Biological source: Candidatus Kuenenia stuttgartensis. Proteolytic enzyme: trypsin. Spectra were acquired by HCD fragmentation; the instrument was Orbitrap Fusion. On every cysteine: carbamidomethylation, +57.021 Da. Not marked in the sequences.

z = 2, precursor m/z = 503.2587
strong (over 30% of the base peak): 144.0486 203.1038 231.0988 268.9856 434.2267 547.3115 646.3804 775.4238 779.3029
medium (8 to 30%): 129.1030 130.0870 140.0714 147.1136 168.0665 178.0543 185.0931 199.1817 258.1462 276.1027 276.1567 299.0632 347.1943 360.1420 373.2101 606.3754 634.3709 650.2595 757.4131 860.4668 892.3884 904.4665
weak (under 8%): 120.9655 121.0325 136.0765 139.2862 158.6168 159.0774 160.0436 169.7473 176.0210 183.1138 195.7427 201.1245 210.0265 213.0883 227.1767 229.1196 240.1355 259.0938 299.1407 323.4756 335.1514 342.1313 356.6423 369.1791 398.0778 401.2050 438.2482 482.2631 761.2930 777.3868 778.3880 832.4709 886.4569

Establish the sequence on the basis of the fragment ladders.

Since the precursor at m/z 503.2587 has charge 2+, its neutral mass is 1004.503 Da.

We read the y series from the C-terminus, starting from water plus a proton (19.018):
y1 147.1136: +128.0958 = K
y2 276.1567: +129.0431 = E
y3 347.1943: +71.0376 = A
y4 434.2267: +87.0324 = S
y5 547.3115: +113.0848 = L/I
y6 646.3804: +99.0689 = V
y7 775.4238: +129.0434 = E
y8 904.4665: +129.0427 = E
From: last y ion; to: whole peptide (MH+); difference: 101.04 = T

b ladder as read from the N-terminus, with a proton (1.007) as the base:
b2 231.0988: +230.0915 = perhaps E + T, or M + V (order unknown)
b3 360.1420: +129.0432 = E

The matching peptide is TEEVLSAEK; 1004.503 Da is its calculated mass. The ladders do not distinguish L from I.

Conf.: confident, 99%
Fragment assignments: 147.1136 is y1 | 276.1567 is y2 | 347.1943 is y3 | 434.2267 is y4 | 547.3115 is y5 | 646.3804 is y6 | 775.4238 is y7 | 904.4665 is y8 | 231.0988 is b2 | 360.1420 is b3 | 129.1030 is y1-H2O | 130.0870 is y1-NH3 | 258.1462 is y2-H2O | 757.4131 is y7-H2O | 886.4569 is y8-H2O | 213.0883 is b2-H2O | 342.1313 is b3-H2O | 203.1038 is a2 | 159.0774 is internal-SA | 183.1138 is internal-LS-H2O | 201.1245 is internal-LS | 229.1196 is internal-EV | 259.0938 is internal-EE | 401.2050 is internal-LSAE